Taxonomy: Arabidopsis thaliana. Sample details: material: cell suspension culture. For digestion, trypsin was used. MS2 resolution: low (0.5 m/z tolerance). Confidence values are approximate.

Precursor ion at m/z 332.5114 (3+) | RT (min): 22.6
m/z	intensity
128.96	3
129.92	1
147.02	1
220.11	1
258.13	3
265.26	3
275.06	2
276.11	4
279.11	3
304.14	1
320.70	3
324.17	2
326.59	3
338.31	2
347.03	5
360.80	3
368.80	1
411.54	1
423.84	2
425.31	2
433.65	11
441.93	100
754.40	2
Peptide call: KLEWYEK
Conf.: good, 90%
Modifications: none | Chemical formula: C48H70N10O13 | Theoretical neutral mass: 994.5124 Da | Mass error: -0.0 ppm | Matched intensity: 13% | Order not fixed by the main ion series: K1-L2, E3-W4, E6-K7
Marked peaks:
128.96	3	y1-H2O
129.92	1	unknown
147.02	1	unknown
220.11	1	unknown
258.13	3	y2-H2O
265.26	3	unknown
275.06	2	unknown
276.11	4	y2
279.11	3	b4++
304.14	1	unknown
320.70	3	unknown
324.17	2	unknown
326.59	3	precursor-H2O+++
338.31	2	unknown
347.03	5	unknown
360.80	3	b5++
368.80	1	unknown
411.54	1	unknown
423.84	2	unknown
425.31	2	unknown
433.65	11	unknown
441.93	100	unknown
754.40	2	y5